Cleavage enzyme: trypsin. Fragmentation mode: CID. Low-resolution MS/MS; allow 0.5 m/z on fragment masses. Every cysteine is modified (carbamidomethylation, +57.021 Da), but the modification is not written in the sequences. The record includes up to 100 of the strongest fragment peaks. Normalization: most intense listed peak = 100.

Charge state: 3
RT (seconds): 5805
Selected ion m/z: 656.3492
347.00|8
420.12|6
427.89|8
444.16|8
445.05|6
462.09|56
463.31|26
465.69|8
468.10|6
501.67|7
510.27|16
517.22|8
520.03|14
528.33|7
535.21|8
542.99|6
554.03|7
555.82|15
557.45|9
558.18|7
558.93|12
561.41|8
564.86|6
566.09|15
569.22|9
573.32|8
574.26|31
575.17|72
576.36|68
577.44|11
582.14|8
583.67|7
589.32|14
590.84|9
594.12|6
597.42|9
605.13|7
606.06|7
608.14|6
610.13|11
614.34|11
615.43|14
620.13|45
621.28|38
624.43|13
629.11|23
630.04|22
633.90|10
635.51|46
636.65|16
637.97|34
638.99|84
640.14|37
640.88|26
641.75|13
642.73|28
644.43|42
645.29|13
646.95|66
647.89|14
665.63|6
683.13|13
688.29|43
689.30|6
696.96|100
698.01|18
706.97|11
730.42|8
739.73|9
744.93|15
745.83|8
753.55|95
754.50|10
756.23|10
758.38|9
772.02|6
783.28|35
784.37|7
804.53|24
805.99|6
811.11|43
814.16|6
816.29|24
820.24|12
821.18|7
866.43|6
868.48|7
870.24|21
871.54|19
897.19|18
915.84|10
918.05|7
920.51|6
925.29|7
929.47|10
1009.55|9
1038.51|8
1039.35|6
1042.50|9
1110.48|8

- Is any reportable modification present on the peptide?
  None.

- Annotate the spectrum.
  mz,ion
347.00,y3 +DGR
462.09,y4 +D
575.17,y5 +L
688.29,y6 +L
816.29,y7 +Q
929.47,y8 +L
1042.50,y9 +L
635.51,y11++ +NI
758.38,y13++ +VF
925.29,b8
1038.51,b9 +L
520.03,b9++
696.96,b12++ +LQL
753.55,b13++ +L
811.11,b14++ +D
868.48,b15++ +D
897.19,b16++ +G
444.16,y4-H2O
558.18,y5-NH3
689.30,y6 isotope
1039.35,b9 isotope

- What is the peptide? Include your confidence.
  AHQDVFNILLQLLDDGR
Posterior probability: 99%
Next best: none found

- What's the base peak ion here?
  m/z 696.96 = b12++; the first 12 residues (AHQDVFNILLQL), charge 2+.

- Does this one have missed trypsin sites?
  Zero.

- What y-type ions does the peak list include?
  y3, y4, y5, y6, y7, y8, y9, y11 and y13.

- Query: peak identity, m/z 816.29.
  The peak at m/z 816.29 is y7: the last 7 residues (QLLDDGR), charge 1+.